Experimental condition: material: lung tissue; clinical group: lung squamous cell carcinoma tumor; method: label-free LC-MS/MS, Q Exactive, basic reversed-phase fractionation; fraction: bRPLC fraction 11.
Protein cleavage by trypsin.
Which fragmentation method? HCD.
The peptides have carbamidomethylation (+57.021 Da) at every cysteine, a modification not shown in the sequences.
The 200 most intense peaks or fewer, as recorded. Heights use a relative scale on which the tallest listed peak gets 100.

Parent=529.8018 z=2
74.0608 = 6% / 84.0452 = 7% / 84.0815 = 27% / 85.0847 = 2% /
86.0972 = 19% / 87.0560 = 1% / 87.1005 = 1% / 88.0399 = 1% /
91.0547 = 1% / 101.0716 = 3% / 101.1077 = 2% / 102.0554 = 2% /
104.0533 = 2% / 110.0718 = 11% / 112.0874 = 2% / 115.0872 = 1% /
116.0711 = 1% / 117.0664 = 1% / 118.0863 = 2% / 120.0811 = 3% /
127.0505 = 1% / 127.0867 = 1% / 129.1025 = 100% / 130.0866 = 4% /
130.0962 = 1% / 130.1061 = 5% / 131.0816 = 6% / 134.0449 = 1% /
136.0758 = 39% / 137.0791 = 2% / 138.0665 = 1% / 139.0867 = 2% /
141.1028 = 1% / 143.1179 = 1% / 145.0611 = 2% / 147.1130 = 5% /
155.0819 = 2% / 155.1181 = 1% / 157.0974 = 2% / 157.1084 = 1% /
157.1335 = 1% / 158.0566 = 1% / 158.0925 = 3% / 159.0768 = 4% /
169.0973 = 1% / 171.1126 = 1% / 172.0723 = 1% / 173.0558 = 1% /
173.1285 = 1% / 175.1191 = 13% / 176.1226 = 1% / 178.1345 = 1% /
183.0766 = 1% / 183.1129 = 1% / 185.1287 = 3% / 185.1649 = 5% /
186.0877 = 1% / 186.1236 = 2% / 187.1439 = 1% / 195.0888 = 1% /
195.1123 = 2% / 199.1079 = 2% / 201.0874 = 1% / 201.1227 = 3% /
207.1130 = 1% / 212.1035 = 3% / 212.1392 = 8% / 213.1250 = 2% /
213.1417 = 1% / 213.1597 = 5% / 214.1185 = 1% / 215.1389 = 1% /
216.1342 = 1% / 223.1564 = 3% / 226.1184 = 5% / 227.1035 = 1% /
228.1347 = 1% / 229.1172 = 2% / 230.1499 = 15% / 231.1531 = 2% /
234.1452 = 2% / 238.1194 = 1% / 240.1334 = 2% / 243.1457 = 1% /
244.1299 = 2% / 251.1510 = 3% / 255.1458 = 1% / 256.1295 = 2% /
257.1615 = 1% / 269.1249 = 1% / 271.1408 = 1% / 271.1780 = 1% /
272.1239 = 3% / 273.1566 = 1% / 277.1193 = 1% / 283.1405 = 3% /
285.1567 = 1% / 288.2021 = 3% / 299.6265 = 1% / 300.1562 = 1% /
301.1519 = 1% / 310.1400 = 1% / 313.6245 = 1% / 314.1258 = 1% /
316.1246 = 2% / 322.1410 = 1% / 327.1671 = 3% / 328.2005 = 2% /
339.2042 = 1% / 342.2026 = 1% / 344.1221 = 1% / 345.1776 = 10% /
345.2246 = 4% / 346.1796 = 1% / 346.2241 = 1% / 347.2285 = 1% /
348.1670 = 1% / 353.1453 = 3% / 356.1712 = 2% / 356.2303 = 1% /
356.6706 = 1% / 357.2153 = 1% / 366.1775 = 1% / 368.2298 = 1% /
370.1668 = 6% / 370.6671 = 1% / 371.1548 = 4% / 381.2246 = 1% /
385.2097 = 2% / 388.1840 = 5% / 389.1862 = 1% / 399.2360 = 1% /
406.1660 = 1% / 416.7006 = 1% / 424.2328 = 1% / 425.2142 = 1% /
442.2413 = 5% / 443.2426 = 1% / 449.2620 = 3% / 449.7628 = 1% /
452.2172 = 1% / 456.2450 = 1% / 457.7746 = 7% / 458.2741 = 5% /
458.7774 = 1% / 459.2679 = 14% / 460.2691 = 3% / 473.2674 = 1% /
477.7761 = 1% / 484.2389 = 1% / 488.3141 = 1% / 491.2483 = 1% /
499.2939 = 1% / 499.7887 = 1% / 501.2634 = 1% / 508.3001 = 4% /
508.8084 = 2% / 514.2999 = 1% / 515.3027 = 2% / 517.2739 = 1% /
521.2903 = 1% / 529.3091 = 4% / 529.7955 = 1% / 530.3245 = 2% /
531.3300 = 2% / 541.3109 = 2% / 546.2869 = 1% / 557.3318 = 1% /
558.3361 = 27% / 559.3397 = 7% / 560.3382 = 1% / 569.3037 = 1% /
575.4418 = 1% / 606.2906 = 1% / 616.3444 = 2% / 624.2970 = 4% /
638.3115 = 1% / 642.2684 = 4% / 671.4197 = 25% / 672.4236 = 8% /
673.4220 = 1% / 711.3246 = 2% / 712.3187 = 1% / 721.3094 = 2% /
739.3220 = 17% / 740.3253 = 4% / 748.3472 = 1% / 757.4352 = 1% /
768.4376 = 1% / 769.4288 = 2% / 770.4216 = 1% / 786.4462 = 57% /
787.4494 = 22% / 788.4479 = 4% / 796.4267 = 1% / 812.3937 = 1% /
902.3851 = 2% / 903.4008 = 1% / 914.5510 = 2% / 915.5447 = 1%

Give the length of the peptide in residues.
The peptide has 9 residues.

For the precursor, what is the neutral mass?
1057.589 Da, from (m/z − 1.00728) × 2.

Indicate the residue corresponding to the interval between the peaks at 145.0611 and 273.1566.
The interval measures 128.0955 and matches lysine (K), residue mass 128.0950.

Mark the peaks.
Imm-T	74.0608
Imm-K-NH3	84.0815
Imm-K-NH3 13C	85.0847
Imm-L/I	86.0972
Imm-N	87.0560
Imm-L/I 13C	87.1005
Imm-D	88.0399
Imm-K	101.1077
Imm-R-NH3	112.0874
a1	117.0664
b1	145.0611
y1-H2O	157.1084
y1-NH3	158.0925
y1	175.1191
y1 13C	176.1226
b2-H2O	255.1458
b2-NH3	256.1295
VNG internal	271.1408
y2-NH3	271.1780
b2	273.1566
NGL internal	285.1567
y2	288.2021
y3-NH3	328.2005
y3	345.2246
KDI internal	357.2153
b3-NH3	371.1548
y7-NH3++	385.2097
b3	388.1840
b3 13C	389.1862
y4-NH3	442.2413
y4-NH3 13C	443.2426
y8-NH3++	449.2620
y8-NH3++ 13C	449.7628
y8++	457.7746
y8++ 13C	458.2741
y8++ 13C2	458.7774
y4	459.2679
y4 13C	460.2691
b4-NH3	484.2389
b4	501.2634
precursor-NH3++	521.2903
y5-NH3	541.3109
y5	558.3361
y5 13C	559.3397
y5 13C2	560.3382
y6	671.4197
y6 13C	672.4236
y6 13C2	673.4220
y7-H2O	768.4376
y7	786.4462
y7 13C	787.4494
y7 13C2	788.4479
y8	914.5510

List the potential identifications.
[Carbamyl]-TKDIVNGLR
Est. probability: 99%
Alternatives: none

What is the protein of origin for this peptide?
F-actin-capping protein subunit beta (CAPZB, P47756), residues 236 to 244.

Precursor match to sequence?
Calculated m/z: 529.8013; error: +1.0 ppm.

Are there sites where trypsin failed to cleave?
Yes, 1; the enzyme did not cut after K2.

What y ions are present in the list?
y1, y2, y3, y4, y5, y6, y7 and y8.